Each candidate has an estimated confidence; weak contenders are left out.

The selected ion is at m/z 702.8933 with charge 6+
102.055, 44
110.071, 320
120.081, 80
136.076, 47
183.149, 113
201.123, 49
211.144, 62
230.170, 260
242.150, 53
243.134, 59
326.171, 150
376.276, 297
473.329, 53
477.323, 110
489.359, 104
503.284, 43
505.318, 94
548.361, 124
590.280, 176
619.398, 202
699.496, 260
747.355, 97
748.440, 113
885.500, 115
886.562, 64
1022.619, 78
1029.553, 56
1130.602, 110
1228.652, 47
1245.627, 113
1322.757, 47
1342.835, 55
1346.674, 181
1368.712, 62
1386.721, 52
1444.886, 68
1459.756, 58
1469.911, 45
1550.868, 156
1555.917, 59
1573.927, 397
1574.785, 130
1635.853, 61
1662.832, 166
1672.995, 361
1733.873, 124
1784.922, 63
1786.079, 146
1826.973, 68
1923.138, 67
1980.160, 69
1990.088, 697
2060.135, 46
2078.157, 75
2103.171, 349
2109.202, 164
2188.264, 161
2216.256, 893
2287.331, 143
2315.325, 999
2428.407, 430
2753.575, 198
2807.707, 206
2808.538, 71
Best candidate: (tmt)-C(cam)LEN(deam)GNLK(tmt)EK(tmt)DILVLPLDLTDTGSHEAATK(tmt)
Confidence: 95%
Close rivals: none close
PTMs: a TMT 6/10/11-plex tag on the N-terminus, carbamidomethylation on C1, deamidation on N4, a TMT 6/10/11-plex tag on K8, a TMT 6/10/11-plex tag on K10 and a TMT 6/10/11-plex tag on K30; Elemental formula: C173[13C]16H315N41[15N]4O59S; Monoisotopic mass: 4211.3171 Da; Explained intensity: 65%; Bonds covered: 19 of 29; Residues the ladder does not order: C1-L2, E3-N4, G5-D11, P16-L17, G23-S24
Peak annotations: 102.06 E immonium; 110.07 H immonium; 183.15 int(LP-CO); 211.14 int(LP); 230.17 intact tag; 243.13 int(LE); 326.17 int(PLD); 376.28 y(1); 477.32 y(2); 503.28 b(2); 548.36 y(3); 619.40 y(4); 747.36 b(4); 748.44 y(5); 885.50 y(6); 1029.55 y(8); 1130.60 y(9); 1245.63 y(10); 1346.67 y(11); 1459.76 y(12); 1574.79 y(13); 1784.92 y(15); 1990.09 b(11); 2103.17 b(12); 2188.26 a(13); 2216.26 b(13); 2287.33 a(14); 2315.33 b(14); 2428.41 b(15); 2753.58 b(18)

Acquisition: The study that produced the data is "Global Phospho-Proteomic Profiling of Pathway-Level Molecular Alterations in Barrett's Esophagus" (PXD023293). Taxonomy: Homo sapiens. The proteins underwent trypsin digestion. The instrument in this experiment was Q Exactive HF-X. Multiply charged fragments may be listed at their singly charged m/z, since the data were charge-deconvoluted.